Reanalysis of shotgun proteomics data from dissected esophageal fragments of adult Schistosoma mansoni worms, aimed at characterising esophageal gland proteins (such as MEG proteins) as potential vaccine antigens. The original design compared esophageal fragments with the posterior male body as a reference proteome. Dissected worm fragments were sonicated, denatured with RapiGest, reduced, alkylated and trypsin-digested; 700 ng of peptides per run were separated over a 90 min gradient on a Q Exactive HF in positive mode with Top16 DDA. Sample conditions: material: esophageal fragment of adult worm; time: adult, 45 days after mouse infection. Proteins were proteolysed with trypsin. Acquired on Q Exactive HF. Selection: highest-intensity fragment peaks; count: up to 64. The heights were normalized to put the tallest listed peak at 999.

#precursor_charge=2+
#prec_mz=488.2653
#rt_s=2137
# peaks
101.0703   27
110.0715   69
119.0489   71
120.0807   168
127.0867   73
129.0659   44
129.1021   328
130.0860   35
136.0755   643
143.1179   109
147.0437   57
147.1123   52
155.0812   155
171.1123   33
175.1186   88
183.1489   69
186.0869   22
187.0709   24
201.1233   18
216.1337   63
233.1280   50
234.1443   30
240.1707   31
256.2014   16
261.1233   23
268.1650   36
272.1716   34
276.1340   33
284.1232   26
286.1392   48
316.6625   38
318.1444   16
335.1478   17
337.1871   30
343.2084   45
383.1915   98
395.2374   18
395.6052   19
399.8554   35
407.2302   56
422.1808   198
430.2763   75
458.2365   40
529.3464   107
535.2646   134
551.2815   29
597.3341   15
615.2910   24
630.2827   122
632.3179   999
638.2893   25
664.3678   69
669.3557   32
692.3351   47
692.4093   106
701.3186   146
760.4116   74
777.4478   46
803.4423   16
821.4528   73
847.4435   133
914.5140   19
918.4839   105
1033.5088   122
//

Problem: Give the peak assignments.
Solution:
a2: 127.0867
Y immonium: 136.0755
b2: 155.0812
y1: 175.1186
b3: 284.1232
y4: 430.2763
y5: 529.3464
y6: 692.4093
y7-H2O: 803.4423
y7: 821.4528

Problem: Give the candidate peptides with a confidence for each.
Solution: GPEYVGVVR, probability 0.99
Likely also present: YPGIDASKPISC[+57.0215]R/3 at m/z 488.58, with b2 261.1233, b3 318.1444, y2 335.1478, y3 422.1808, y4 535.2646, y5 632.3179, y6 760.4116, y7 847.4435, y8 918.4839, y9 1033.5088